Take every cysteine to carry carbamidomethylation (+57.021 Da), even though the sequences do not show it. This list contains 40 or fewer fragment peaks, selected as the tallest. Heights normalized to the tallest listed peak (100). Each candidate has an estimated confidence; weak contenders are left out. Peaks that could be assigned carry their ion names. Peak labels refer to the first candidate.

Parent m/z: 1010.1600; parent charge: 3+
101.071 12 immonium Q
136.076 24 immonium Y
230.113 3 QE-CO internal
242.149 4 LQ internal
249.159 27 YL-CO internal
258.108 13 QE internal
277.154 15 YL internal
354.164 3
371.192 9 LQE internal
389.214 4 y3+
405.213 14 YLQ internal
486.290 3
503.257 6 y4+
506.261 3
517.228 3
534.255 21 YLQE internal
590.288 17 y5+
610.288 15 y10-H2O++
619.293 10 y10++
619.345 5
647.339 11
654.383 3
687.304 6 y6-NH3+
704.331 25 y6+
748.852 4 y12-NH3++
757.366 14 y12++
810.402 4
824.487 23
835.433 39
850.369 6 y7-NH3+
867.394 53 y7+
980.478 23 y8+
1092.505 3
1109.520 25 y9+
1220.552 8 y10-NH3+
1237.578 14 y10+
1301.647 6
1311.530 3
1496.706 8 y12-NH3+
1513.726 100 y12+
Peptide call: (ac)-YEASILTHDSSIRYLQEIYNSNNQK
Confidence: high
Mods: acetylation on the N-terminus; Elemental formula: C132H202N36O46; Theoretical neutral mass: 3027.4574 Da; Precursor error: +0.3 ppm; Bond coverage: 9 of 24; Taxon: Homo sapiens; Measured neutral mass: 3027.458 Da; Order not shown by the fragments: Y1-R13, Y14-L15, N23-K25

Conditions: The sample derives from Homo sapiens. The protease used was trypsin. These are HCD spectra.